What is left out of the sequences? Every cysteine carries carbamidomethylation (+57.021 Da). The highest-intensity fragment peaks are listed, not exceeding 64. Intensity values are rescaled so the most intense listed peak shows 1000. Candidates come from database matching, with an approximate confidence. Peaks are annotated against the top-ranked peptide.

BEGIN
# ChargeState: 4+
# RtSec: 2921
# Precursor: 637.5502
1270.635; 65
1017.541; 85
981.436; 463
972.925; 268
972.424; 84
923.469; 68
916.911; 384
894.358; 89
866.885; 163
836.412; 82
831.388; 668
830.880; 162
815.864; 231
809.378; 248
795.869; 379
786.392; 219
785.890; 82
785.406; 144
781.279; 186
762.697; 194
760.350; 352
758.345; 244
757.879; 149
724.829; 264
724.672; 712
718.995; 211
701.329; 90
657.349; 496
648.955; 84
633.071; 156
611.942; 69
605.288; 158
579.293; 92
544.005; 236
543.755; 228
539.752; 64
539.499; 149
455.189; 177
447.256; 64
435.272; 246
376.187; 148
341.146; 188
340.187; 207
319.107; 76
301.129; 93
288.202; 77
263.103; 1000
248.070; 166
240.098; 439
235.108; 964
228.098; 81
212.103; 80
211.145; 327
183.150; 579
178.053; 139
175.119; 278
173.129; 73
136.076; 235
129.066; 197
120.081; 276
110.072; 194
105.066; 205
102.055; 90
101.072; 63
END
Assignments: imm(Q) at 101.072, imm(E) at 102.055, imm(H) at 110.072, imm(F) at 120.081, GA internal at 129.066, y1 at 175.119, LP-CO internal at 183.150, LP internal at 211.145, a2 at 235.108, b2 at 263.103, PLE internal at 340.187, b3 at 376.187, y19^4+ at 543.755, y19^4+ M+1 at 544.005, y6 at 657.349, y12^2+ at 701.329, y19^3+ at 724.672, y13^2+ at 758.345, y7 at 785.406, y14^2+ at 815.864, y16^2+ at 916.911, y17-H2O^2+ at 972.424, y17-NH3^2+ at 972.925, y17^2+ at 981.436
Peptide call: DFLPLETTN(+0.98)NNNNHHQPGAWAR (confidence 70%); else DFLPLETTNN(+0.98)NNNHHQPGAWAR (confidence 15%)
The fragments leave the site open.
Observed mass: 2546.172 Da

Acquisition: Sample from Homo sapiens. Experimental condition: strain: U2OS; material: cells; method: Q Exactive HF; fraction: F3. Proteolytic enzyme: trypsin. Peptide fragmentation: HCD.